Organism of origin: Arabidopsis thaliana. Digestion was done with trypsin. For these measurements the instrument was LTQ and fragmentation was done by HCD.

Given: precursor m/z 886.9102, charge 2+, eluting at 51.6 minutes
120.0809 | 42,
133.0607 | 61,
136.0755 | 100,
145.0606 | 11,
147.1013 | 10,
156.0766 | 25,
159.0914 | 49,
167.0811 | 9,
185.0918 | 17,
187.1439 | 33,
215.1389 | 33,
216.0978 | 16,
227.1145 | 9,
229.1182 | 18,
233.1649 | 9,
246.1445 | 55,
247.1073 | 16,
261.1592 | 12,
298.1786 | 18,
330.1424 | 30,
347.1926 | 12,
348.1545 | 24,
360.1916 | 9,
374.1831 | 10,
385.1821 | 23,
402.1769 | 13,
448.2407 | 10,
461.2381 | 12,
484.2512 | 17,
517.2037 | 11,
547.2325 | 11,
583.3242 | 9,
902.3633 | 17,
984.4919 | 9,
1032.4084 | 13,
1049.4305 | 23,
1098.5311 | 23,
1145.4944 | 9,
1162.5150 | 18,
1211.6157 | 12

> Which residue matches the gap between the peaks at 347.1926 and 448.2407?
Taking the difference yields 101.0481, in agreement with threonine (T), residue mass 101.0477.

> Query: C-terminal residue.
Asparagine, N.

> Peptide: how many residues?
16 residues long.

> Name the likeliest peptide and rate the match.
SGAWDDNGVFIYTTLN [0.99]

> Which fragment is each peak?
120.08 imm. F | 133.06 y1 | 136.08 imm. Y | 145.06 b2 | 159.09 imm. W | 187.14 int TL-CO | 215.14 int TL | 216.10 b3 | 229.12 y2-NH3 | 233.16 int FI-CO | 246.14 y2 | 261.16 int FI | 347.19 y3 | 374.18 a4 | 402.18 b4 | 448.24 y4 | 517.20 b5 | 902.36 b9 | 1032.41 b10-NH3 | 1049.43 b10 | 1145.49 b11-NH3 | 1162.52 b11